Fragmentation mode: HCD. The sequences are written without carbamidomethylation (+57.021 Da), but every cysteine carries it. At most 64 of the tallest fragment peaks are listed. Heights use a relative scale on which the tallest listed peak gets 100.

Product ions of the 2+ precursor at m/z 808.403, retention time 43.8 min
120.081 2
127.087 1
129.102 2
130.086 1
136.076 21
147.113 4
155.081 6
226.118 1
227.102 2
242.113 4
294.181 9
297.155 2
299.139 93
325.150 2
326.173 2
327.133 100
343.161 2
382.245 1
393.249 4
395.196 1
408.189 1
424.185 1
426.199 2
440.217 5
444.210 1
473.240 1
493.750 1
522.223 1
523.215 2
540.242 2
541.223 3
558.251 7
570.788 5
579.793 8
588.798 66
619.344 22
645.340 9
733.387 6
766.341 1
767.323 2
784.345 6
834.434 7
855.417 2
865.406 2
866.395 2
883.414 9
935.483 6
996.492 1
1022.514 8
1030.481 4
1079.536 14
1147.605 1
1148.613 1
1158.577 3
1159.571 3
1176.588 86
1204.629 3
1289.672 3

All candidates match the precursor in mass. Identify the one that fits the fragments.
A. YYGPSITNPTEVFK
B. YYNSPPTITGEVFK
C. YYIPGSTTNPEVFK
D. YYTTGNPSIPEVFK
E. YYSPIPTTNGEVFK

C, YYIPGSTTNPEVFK.

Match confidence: near certain, 99%
Explained peaks: y1+ +K (147.113), y2+ +F (294.181), y3+ +V (393.249), y5+ +PE (619.344), y6+ +N (733.387), y7+ +T (834.434), y8+ +T (935.483), y9+ +S (1022.514), y10+ +G (1079.536), y11+ +P (1176.588), y11++ (588.798), y12+ +I (1289.672), y12++ (645.340), b2+ +YY (327.133), b3+ +I (440.217), b8+ (883.414), y1-H2O+ (129.102), y1-NH3+ (130.086), y11-H2O+ (1158.577), y11-NH3+ (1159.571), y11-H2O++ (579.793), b8-H2O+ (865.406), a2+ (299.139), internal-PG-CO (127.087), internal-PG (155.081), internal-PE (227.102), internal-PGS (242.113), internal-PEV (326.173), internal-PGST (343.161), internal-PGSTT (444.210), internal-PEVF (473.240), internal-PGSTTN (558.251), F immonium (120.081), Y immonium (136.076)